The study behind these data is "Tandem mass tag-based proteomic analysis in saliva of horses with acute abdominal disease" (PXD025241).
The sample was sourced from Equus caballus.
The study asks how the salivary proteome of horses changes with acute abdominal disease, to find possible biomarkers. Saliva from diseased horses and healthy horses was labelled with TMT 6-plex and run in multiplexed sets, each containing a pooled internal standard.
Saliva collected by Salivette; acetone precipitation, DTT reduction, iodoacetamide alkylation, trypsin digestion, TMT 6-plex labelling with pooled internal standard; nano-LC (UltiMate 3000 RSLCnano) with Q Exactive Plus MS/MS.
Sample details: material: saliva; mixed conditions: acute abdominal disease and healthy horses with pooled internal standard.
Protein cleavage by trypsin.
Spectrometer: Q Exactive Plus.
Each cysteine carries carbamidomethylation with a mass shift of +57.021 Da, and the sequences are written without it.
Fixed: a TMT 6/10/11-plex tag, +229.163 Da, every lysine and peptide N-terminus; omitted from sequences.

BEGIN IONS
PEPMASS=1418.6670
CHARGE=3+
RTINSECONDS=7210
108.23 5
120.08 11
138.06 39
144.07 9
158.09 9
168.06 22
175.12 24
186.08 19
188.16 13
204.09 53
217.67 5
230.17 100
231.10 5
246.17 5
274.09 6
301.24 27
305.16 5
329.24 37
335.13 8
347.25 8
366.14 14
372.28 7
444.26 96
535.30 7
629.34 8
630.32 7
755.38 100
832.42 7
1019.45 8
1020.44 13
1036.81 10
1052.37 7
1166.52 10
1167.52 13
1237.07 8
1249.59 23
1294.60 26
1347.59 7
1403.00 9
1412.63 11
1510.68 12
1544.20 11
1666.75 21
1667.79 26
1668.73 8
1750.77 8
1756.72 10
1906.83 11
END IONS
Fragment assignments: 175.12 = y1 +R; 535.30 = y4 +NVF; 755.38 = y6 +GY; 1510.68 = y12; 1249.59 = y19^2; 329.24 = b1 +V; 444.26 = b2 +N(deam); 630.32 = b4 +GE; 1020.44 = b7 +CTE; 1167.52 = b8 +F; 1237.07 = b17^2; 1294.60 = b18^2 +D; 158.09 = y1-NH3; 305.16 = y2-NH3; 301.24 = a1; 1412.63 = prec-H2O^3; 231.10 = internal TE; 335.13 = internal GYN; 120.08 = imm(F); 230.17 = cleaved tag
First choice: VN(deam)GECTEFPMVFDKTEEDGVYSLNYDGYNVFR [90%]
Chemical formula: C184[13C]8H279N41[15N]2O62S2; Calculated monoisotopic mass: 4252.9651 Da; Precursor mass error: +3.3 ppm; Share of listed intensity explained: 60%; Bond coverage: 12 of 31; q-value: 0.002; Species: Equus caballus; Observed mass: 4252.979 Da; Residues the ladder does not order: G3-E4, C5-E7, P9-D13, K14-E17, G19-V20, Y21-D26, G27-Y28, N29-F31